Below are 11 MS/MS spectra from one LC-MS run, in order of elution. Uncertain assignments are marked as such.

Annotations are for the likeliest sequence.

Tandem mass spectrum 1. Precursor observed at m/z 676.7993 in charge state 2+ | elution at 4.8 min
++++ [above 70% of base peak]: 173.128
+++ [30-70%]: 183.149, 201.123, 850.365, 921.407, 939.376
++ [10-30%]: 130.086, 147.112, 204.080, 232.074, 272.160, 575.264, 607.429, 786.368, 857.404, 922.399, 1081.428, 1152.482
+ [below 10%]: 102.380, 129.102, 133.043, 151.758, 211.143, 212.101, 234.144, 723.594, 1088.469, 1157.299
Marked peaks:
* 147.112 = y1 +K
* 850.365 = y7
* 921.407 = y8 +A
* 1081.428 = y9 +C(+57.02)
* 1152.482 = y10 +A
* 201.123 = b2 +SI
* 272.160 = b3 +A
* 129.102 = y1-H2O
* 130.086 = y1-NH3
* 786.368 = y7-CH4SO
* 857.404 = y8-CH4SO
* 1088.469 = y10-CH4SO
* 173.128 = a2
* 204.080 = int. AC(+57.02)-CO
* 232.074 = int. AC(+57.02)
* 133.043 = immonium C(cam)
Top hit: SIAC(+57.02)AGNE(+57.02)M(+15.99)QAK 0.35
Neutral mass: 1351.584 Da

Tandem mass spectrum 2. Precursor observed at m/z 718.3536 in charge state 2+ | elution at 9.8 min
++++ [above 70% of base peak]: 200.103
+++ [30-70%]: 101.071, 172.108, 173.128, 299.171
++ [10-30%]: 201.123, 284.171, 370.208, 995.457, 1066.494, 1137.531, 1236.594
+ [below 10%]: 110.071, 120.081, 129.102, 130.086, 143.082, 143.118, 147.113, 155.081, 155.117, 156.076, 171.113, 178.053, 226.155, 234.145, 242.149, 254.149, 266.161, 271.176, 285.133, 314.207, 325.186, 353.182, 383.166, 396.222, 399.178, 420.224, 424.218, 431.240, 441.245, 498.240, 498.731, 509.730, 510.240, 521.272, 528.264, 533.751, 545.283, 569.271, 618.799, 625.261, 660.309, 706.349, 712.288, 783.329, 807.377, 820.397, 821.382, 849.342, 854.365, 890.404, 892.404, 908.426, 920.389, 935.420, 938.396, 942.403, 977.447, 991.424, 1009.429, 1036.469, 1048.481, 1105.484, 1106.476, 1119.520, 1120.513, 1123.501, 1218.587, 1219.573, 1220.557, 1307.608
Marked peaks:
* 147.113 = y1 +K
* 284.171 = y2 +H
* 431.240 = y3 +F
* 545.283 = y4 +N
* 660.309 = y5 +D
* 807.377 = y6 +F
* 908.426 = y7 +T
* 995.457 = y8 +S
* 1066.494 = y9 +A
* 533.751 = y9 2+
* 1137.531 = y10 +A
* 569.271 = y10 2+
* 1236.594 = y11 +V
* 618.799 = y11 2+
* 200.103 = b2 +(+57.02)-AA
* 299.171 = b3 +V
* 370.208 = b4 +A
* 441.245 = b5 +A
* 129.102 = y1-H2O
* 130.086 = y1-NH3
* 266.161 = y2-H2O
* 977.447 = y8-H2O
* 1048.481 = y9-H2O
* 1119.520 = y10-H2O
* 1120.513 = y10-NH3
* 1218.587 = y11-H2O
* 1219.573 = y11-NH3
* 101.071 = a1
* 172.108 = a2
* 271.176 = a3
* 143.082 = int. AA
* 143.118 = int. AV-CO
* 171.113 = int. AV
* 242.149 = int. AVA
* 285.133 = int. FH
* 399.178 = int. NFH
* 110.071 = immonium H
* 120.081 = immonium F
Top hit: (+57.02)-AAVAASTFDNFHK 0.65
Neutral mass: 1434.693 Da

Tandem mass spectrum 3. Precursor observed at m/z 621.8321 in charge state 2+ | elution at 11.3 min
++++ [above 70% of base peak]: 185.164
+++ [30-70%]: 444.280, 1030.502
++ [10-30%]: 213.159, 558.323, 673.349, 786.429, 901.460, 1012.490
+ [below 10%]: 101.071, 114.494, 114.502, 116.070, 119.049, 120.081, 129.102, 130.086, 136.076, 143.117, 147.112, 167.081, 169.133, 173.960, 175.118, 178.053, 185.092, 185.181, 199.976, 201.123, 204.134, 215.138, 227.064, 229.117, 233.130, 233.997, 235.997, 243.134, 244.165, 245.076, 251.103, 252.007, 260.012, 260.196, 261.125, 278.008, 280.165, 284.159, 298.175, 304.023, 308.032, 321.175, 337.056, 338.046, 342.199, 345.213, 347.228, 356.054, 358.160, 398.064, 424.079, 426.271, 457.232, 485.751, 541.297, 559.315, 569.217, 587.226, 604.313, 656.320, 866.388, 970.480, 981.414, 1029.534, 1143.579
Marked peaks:
* 147.112 = y1 +K
* 260.196 = y2 +L
* 347.228 = y3 +S
* 444.280 = y4 +P
* 558.323 = y5 +N
* 673.349 = y6 +N(+0.98)
* 786.429 = y7 +L
* 901.460 = y8 +D
* 1030.502 = y9 +E
* 1143.579 = y10 +I
* 213.159 = b2 +VI
* 342.199 = b3 +E
* 457.232 = b4 +D
* 129.102 = y1-H2O
* 130.086 = y1-NH3
* 426.271 = y4-H2O
* 541.297 = y5-NH3
* 656.320 = y6-NH3
* 1012.490 = y9-H2O
* 185.164 = a2
* 167.081 = int. PS-H2O
* 185.092 = int. PS
* 201.123 = int. SL
* 215.138 = int. IE-CO
* 227.064 = int. ED-H2O
* 229.117 = int. DL
* 243.134 = int. IE
* 245.076 = int. ED
* 280.165 = int. PSL-H2O
* 298.175 = int. PSL
* 358.160 = int. IED
Top hit: VIEDLN(+0.98)NPSLK 0.75; or VIEDLNN(+0.98)PSLK 0.25
Neutral mass: 1241.650 Da

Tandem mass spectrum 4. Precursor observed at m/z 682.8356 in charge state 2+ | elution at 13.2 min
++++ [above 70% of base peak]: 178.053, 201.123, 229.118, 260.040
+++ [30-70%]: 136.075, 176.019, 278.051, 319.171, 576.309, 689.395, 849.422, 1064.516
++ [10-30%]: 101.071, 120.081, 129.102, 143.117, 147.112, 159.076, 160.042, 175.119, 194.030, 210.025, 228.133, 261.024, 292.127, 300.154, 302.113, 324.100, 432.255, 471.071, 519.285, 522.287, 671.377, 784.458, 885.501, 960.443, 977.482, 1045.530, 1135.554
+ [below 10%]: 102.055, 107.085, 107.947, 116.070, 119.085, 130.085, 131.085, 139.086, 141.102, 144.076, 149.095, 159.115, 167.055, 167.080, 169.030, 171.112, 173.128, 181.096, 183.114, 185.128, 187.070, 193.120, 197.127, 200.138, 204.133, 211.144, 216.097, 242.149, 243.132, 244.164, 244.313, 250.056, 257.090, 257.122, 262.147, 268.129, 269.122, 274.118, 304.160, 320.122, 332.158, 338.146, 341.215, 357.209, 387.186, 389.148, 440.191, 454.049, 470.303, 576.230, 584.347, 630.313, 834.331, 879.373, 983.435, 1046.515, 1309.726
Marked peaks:
* 175.119 = y1 +R
* 262.147 = y2 +S
* 319.171 = y3 +G
* 432.255 = y4 +I
* 519.285 = y5 +S
* 576.309 = y6 +G
* 689.395 = y7 +L
* 849.422 = y8 +C(+57.02)
* 977.482 = y9 +Q
* 1064.516 = y10 +S
* 1135.554 = y11 +A
* 229.118 = b2 +DL
* 300.154 = b3 +A
* 387.186 = b4 +S
* 671.377 = y7-H2O
* 960.443 = y9-NH3
* 1046.515 = y10-H2O
* 201.123 = a2
* 101.071 = immonium Q
Top hit: DLASQC(+57.02)LGSIGSR via the M+1 peak 0.99
Chemical formula: C54H94N18O21S
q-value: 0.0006
Neutral mass: 1363.657 Da (M+1 peak)
Stretches of unproven order: D1-L2

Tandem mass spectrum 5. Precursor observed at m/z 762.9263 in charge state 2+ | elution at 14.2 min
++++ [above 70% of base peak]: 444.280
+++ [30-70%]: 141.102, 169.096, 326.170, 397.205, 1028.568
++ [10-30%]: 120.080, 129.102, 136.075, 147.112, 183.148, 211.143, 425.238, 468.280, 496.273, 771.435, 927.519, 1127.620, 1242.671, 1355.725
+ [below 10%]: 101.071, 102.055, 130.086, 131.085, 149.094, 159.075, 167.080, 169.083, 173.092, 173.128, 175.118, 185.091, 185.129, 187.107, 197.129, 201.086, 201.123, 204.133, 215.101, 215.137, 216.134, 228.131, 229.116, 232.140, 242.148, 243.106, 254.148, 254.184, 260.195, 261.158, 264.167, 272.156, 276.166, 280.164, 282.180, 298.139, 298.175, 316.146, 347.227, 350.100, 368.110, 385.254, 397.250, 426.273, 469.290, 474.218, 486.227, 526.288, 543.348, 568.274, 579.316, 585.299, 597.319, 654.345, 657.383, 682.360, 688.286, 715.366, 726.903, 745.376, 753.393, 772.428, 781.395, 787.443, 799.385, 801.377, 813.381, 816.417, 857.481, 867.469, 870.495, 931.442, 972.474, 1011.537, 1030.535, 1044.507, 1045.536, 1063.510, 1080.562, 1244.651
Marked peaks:
* 147.112 = y1 +K
* 260.195 = y2 +I
* 347.227 = y3 +S
* 444.280 = y4 +P
* 543.348 = y5 +V
* 657.383 = y6 +N
* 771.435 = y7 +N
* 870.495 = y8 +V
* 927.519 = y9 +G
* 1028.568 = y10 +T
* 1242.671 = y12 +DV
* 726.903 = y14 2+ +PI
* 169.096 = b2 +AP
* 282.180 = b3 +I
* 397.205 = b4 +D
* 496.273 = b5 +V
* 597.319 = b6 +T
* 654.345 = b7 +G
* 1080.562 = b11
* 129.102 = y1-H2O
* 130.086 = y1-NH3
* 426.273 = y4-H2O
* 1011.537 = y10-NH3
* 264.167 = b3-H2O
* 579.316 = b6-H2O
* 141.102 = a2
* 254.184 = a3
* 468.280 = a5
* 159.075 = int. TG
* 167.080 = int. PS-H2O
* 173.128 = int. VT-CO
* 183.148 = int. PI-CO
* 185.091 = int. PS
* 187.107 = int. DV-CO
* 197.129 = int. VP
* 201.123 = int. VT
* 211.143 = int. PI
* 215.101 = int. DV
* 229.116 = int. ID
* 280.164 = int. PSI-H2O
* 298.139 = int. DVT-H2O
* 298.175 = int. PSI
* 316.146 = int. DVT
* 326.170 = int. PID
* 425.238 = int. PIDV
Top hit: APIDVTGVNNVPSIK via the M+1 peak 0.99
Chemical formula: C67H114N18O22
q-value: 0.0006
Neutral mass: 1523.838 Da (M+1 peak)
Stretches of unproven order: none

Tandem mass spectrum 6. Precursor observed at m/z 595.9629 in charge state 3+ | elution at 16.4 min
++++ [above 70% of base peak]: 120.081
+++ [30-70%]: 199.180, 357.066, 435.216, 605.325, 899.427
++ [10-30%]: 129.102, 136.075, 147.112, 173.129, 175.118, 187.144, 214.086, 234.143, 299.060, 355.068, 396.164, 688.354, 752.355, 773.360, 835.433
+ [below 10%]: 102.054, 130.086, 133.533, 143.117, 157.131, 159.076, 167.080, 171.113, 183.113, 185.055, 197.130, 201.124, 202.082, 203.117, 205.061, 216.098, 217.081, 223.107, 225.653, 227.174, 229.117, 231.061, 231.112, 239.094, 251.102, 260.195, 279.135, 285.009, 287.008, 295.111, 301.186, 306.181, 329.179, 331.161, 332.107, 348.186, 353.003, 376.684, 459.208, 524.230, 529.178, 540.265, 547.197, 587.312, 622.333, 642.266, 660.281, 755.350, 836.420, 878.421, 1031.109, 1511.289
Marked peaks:
* 147.112 = y1 +K
* 234.143 = y2 +S
* 348.186 = y3 +N
* 435.216 = y4 +S
* 605.325 = y6 +GI
* 752.355 = y7 +M(+15.99)
* 376.684 = y7 2+
* 899.427 = y8 +F
* 227.174 = b2 +IL
* 773.360 = b8
* 129.102 = y1-H2O
* 130.086 = y1-NH3
* 331.161 = y3-NH3
* 587.312 = y6-H2O
* 688.354 = y7-CH4SO
* 540.265 = b5-H2O
* 755.350 = b8-H2O
* 199.180 = a2
* 143.117 = int. GI-CO
* 171.113 = int. GI
* 173.129 = int. IS-CO
* 183.113 = int. IS-H2O
* 201.124 = int. IS
* 202.082 = int. SN
* 205.061 = int. M(+15.99)G
* 216.098 = int. SGA
* 217.081 = int. DT
* 229.117 = int. LD
* 231.061 = int. DD
* 295.111 = int. FM(+15.99)
* 329.179 = int. SGAI
* 332.107 = int. DDT
* 120.081 = immonium F
Top hit: ILDDTSGAIFM(+15.99)GISNSK via the M+1 peak 0.99
Chemical formula: C76H125N19O28S
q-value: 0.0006
Neutral mass: 1784.867 Da (M+1 peak)
Stretches of unproven order: D3-A8, G12-I13

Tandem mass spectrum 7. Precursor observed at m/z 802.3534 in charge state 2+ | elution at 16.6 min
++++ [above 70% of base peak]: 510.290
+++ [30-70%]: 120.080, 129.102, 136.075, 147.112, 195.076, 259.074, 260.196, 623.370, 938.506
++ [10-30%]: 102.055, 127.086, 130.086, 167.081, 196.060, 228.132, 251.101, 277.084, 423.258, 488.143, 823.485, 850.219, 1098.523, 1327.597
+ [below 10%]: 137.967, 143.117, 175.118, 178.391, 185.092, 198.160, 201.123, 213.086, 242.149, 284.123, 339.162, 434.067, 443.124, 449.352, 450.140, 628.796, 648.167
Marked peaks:
* 147.112 = y1 +K
* 260.196 = y2 +L
* 423.258 = y3 +Y
* 510.290 = y4 +S
* 623.370 = y5 +I
* 823.485 = y7 +SL
* 938.506 = y8 +D
* 277.084 = b2 +EM(+15.99)
* 129.102 = y1-H2O
* 130.086 = y1-NH3
* 213.086 = b2-CH4SO
* 259.074 = b2-H2O
* 488.143 = b4-H2O
* 648.167 = b5-H2O
* 102.055 = a1
* 201.123 = int. SL
* 251.101 = int. SY
* 136.075 = immonium Y
Top hit: EM(+15.99)N(+0.98)NC(+57.02)DSLISYLK 0.55; or EM(+15.99)NN(+0.98)C(+57.02)DSLISYLK 0.35
Neutral mass: 1602.692 Da

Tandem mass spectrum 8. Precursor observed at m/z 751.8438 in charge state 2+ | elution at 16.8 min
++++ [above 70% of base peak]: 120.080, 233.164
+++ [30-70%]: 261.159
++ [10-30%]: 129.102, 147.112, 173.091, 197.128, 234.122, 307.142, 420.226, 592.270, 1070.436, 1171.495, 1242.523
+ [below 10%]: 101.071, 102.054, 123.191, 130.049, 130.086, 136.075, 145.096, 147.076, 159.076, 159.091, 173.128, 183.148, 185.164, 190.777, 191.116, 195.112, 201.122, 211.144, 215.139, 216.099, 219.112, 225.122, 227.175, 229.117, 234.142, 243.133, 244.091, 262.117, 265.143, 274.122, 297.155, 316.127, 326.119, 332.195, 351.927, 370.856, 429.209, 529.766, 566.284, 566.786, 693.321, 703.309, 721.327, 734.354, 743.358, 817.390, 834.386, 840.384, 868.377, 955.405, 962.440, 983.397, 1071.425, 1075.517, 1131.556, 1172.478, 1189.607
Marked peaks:
* 147.112 = y1 +K
* 307.142 = y2 +C(+57.02)
* 420.226 = y3 +L
* 592.270 = y5 +GD
* 693.321 = y6 +T
* 840.384 = y7 +F
* 955.405 = y8 +D
* 1070.436 = y9 +S(+27.99)
* 1171.495 = y10 +T
* 1242.523 = y11 +A
* 261.159 = b2 +LF
* 332.195 = b3 +A
* 129.102 = y1-H2O
* 130.086 = y1-NH3
* 233.164 = a2
* 145.096 = int. AT-CO
* 159.076 = int. TG
* 173.091 = int. AT
* 191.116 = int. FA-CO
* 201.122 = int. DL-CO
* 219.112 = int. FA
* 229.117 = int. DL
* 274.122 = int. LC(+57.02)
* 120.080 = immonium F
Top hit: LFATS(+27.99)DFTGDLC(+57.02)K 0.75; or LFATSDFT(+27.99)GDLC(+57.02)K 0.10
Neutral mass: 1501.673 Da

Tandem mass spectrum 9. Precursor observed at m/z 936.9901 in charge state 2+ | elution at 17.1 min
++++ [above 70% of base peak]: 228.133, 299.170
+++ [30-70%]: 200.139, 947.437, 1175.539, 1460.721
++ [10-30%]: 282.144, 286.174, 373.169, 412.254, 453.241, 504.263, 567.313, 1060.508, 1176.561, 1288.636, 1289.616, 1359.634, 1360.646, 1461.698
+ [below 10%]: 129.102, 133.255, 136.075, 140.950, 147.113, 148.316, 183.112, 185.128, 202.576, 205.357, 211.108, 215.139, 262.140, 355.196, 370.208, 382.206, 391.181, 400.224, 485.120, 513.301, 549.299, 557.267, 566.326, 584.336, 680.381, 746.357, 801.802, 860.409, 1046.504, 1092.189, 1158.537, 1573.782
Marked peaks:
* 147.113 = y1 +K
* 262.140 = y2 +D
* 391.181 = y3 +E
* 504.263 = y4 +I
* 746.357 = y6 +NQ
* 860.409 = y7 +N
* 947.437 = y8 +S
* 1060.508 = y9 +I
* 1175.539 = y10 +D
* 1288.636 = y11 +I
* 1460.721 = y13 +TA
* 1573.782 = y14 +L
* 228.133 = b2 +NL
* 299.170 = b3 +A
* 412.254 = b4 +L
* 513.301 = b5 +T
* 584.336 = b6 +A
* 129.102 = y1-H2O
* 373.169 = y3-H2O
* 1158.537 = y10-NH3
* 211.108 = b2-NH3
* 282.144 = b3-NH3
* 566.326 = b6-H2O
* 567.313 = b6-NH3
* 200.139 = a2
* 185.128 = int. LA
* 215.139 = int. LT
* 286.174 = int. ALT
Top hit: NLALTAIDISNNQIEDK via the M+1 peak 0.99
Chemical formula: C79H134N22O30
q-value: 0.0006
Neutral mass: 1871.966 Da (M+1 peak)
Stretches of unproven order: N1-L2, N12-Q13

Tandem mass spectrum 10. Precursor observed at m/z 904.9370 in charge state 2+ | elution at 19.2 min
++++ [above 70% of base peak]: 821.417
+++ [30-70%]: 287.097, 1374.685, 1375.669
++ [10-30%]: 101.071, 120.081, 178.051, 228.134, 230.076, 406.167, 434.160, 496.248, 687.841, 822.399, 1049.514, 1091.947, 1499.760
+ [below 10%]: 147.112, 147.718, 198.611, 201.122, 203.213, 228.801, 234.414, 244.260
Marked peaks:
* 496.248 = y4
* 821.417 = y7 +PLD
* 1374.685 = y13
* 687.841 = y13 2+
* 230.076 = b2 +DN
* 287.097 = b3 +G
* 434.160 = b4 +F
* 406.167 = a4
* 228.134 = int. NI
* 120.081 = immonium F
Top hit: DNGFPSAANIPLDSFSR via the M+1 peak 0.90
Chemical formula: C79H118N22O27
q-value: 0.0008
Neutral mass: 1807.859 Da (M+1 peak)
Stretches of unproven order: D1-N2, P5-I10, P11-D13, S14-R17

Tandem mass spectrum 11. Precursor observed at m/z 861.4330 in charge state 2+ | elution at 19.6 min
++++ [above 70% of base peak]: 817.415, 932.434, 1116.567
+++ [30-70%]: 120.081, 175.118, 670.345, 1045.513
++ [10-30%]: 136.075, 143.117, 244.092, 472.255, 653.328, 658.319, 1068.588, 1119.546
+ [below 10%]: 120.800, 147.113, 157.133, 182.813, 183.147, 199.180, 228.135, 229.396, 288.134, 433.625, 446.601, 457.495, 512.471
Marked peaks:
* 175.118 = y1 +R
* 472.255 = y4 +PAE
* 670.345 = y6 +PT
* 817.415 = y7 +F
* 932.434 = y8 +D
* 1045.513 = y9 +I
* 1116.567 = y10 +A
* 244.092 = b3 +GEG
* 653.328 = y6-NH3
* 658.319 = b7-H2O
* 120.081 = immonium F
Top hit: GEGTFLAIDFPTPAER via the M+1 peak 0.99
Chemical formula: C78H117N19O25
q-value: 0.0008
Neutral mass: 1720.851 Da (M+1 peak)
Stretches of unproven order: G1-G3, T4-L6, P11-T12, P13-E15

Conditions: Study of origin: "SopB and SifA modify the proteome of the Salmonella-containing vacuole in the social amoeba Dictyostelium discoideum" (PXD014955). Organisms in this study: Dictyostelium discoideum and Salmonella enterica subsp. enterica serovar Typhimurium str. 14028S. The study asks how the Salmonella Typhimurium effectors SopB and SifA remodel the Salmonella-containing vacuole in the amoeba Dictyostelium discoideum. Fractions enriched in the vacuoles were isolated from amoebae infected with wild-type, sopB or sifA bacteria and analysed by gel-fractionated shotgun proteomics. The sample: fraction: gel slice 4. Proteolysis: trypsin. Note that the data were acquired on Q Exactive with HCD fragmentation.